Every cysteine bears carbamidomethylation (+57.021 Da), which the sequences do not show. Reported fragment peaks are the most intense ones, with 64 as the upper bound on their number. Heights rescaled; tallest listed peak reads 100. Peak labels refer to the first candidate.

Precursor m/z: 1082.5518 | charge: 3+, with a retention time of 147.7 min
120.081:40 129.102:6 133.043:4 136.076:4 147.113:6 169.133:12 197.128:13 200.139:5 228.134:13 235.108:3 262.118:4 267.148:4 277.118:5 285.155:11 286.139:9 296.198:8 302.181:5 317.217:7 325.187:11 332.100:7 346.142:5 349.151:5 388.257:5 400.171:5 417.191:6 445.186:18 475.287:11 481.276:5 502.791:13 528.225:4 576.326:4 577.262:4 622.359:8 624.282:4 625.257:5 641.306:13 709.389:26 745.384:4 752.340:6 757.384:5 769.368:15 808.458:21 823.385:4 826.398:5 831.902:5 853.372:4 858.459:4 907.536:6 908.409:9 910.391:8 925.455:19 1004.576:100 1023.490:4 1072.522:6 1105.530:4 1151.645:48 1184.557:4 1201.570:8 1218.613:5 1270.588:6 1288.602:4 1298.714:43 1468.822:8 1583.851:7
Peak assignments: 147.113 (y1+), 317.217 (y3+), 388.257 (y4+), 475.287 (y5+), 622.359 (y6+), 709.389 (y7+), 808.458 (y8+), 907.536 (y9+), 1004.576 (y10+), 502.791 (y10++), 1151.645 (y11+), 576.326 (y11++), 1298.714 (y12+), 1468.822 (y14+), 1583.851 (y15+), 228.134 (b2+), 285.155 (b3+), 445.186 (b4+), 641.306 (b6+), 769.368 (b7+), 826.398 (b8+), 925.455 (b9+), 1072.522 (b10+), 1201.570 (b11+), 1288.602 (b12+), 129.102 (y1-H2O+), 267.148 (b3-H2O+), 624.282 (b6-NH3+), 752.340 (b7-NH3+), 1270.588 (b12-H2O+), 200.139 (a2+), 417.191 (a4+), 169.133 (internal-PV-CO), 197.128 (internal-PV), 235.108 (internal-SF), 262.118 (internal-FN), 277.118 (internal-FE), 286.139 (internal-LDG), 296.198 (internal-PVV), 325.187 (internal-PVQ), 332.100 (internal-NGC), 349.151 (internal-SFN), 481.276 (internal-PVQGV), 120.081 (Imm-F), 133.043 (Imm-C(cam))
Proposed peptide: INGCPVQGVFESFNLDGLFFPVVSFSAGIK
Conf.: 99%
Mods: only the fixed ones; Formula: C152H225N35O42S; Theoretical neutral mass: 3244.6267 Da; Explained intensity: 86%; Backbone bonds with an ion: 23 of 29; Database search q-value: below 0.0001; Protein match: Ryanodine receptor 1 (Ryr1, E9PZQ0); Protein's organism: Mus musculus; Observed mass: 3244.634 Da; Residues the ladder does not order: I1-N2, P5-V6, F13-L15, G17-L18, G28-I29

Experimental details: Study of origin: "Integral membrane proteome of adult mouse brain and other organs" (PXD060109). The sample originates from Mus musculus. Protein cleavage by trypsin.